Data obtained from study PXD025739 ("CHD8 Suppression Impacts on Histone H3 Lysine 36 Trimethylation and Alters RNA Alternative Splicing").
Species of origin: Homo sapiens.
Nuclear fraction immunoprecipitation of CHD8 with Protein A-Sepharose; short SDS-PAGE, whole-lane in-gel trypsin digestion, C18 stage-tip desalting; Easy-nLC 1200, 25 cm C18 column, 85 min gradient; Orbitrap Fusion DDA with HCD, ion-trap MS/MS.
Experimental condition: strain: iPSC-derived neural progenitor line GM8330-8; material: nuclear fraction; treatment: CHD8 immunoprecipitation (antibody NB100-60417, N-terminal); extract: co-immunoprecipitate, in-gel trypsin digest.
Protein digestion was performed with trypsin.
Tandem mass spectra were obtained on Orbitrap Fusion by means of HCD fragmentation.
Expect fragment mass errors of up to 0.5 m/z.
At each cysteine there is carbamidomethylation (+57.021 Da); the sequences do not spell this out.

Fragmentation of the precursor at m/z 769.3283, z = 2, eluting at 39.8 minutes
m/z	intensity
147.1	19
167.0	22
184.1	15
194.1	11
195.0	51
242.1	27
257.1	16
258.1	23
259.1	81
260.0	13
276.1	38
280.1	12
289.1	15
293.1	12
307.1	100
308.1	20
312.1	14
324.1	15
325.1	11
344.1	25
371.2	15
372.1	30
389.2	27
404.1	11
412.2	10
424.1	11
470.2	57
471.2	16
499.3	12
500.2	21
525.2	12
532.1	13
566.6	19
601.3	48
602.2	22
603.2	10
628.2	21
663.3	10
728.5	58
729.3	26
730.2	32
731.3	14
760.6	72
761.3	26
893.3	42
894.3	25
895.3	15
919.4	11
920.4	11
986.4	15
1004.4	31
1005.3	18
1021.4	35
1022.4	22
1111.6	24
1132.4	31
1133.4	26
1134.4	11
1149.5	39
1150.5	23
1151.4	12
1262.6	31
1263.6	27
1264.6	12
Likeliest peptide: QM[+15.9949]IQQYEMYCK, very high
Elemental formula: C65H100N16O21S3 | Calculated mass: 1536.6411 Da | Precursor mass error: +0.6 ppm | Cleavages seen: 9 of 10 | Source protein: Chromodomain-helicase-DNA-binding protein 8 (CHD8, Q9HCK8) | Location: 897-907 | Protein's organism: Homo sapiens | Order not shown by the fragments: Q1-M2
Marked peaks: y2 at 307.1 | b2-NH3 at 259.1 | p-H2O++ at 760.6 | y3 at 470.2 | y4 at 601.3 | y6 at 893.3 | y8 at 1149.5 | b2 at 276.1 | y7 at 1021.4 | y5 at 730.2 | y9 at 1262.6 | y7-NH3 at 1004.4 | b3-NH3 at 372.1 | y9 isotope at 1263.6 | b3 at 389.2 | y6 isotope at 894.3 | b2-H2O at 258.1 | y8 isotope at 1150.5 | y7 isotope at 1022.4 | y4 isotope at 602.2 | b5-NH3 at 628.2 | b4-NH3 at 500.2 | y1 at 147.1 | y7-NH3 isotope at 1005.3 | y3 isotope at 471.2 | b3-H2O at 371.2 | y2-H2O at 289.1 | y5 isotope at 731.3 | b4-H2O at 499.3 | b7-H2O at 919.4